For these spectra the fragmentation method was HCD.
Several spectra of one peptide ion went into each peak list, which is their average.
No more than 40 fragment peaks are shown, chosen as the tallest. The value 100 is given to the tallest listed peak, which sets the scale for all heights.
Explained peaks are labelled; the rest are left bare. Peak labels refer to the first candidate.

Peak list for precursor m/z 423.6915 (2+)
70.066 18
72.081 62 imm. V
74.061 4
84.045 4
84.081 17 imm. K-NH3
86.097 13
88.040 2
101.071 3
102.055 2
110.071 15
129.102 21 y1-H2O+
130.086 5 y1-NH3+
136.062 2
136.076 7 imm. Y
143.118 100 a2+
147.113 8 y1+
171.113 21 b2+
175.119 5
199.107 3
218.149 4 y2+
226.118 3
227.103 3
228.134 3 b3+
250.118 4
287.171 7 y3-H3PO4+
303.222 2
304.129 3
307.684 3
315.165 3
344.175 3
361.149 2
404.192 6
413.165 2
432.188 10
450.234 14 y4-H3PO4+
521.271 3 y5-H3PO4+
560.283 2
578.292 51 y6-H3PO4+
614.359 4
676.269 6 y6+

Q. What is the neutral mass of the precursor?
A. It is 845.368 Da, since (m/z − 1.00728) × 2 gives that value.

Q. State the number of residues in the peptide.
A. A total of 8 residues.

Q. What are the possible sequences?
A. AVGAYS(ph)AK
Posterior probability: 0.99
Alternative assignments: -

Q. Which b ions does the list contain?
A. b2 and b3.

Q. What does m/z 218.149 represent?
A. The identity of the m/z 218.149 peak is y2+: the last 2 residues (AK), charge 1+.

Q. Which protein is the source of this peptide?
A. Aldehyde reductase YahK (yahK, P75691), residues 5 to 12.

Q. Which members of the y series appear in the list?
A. y1, y2 and y6.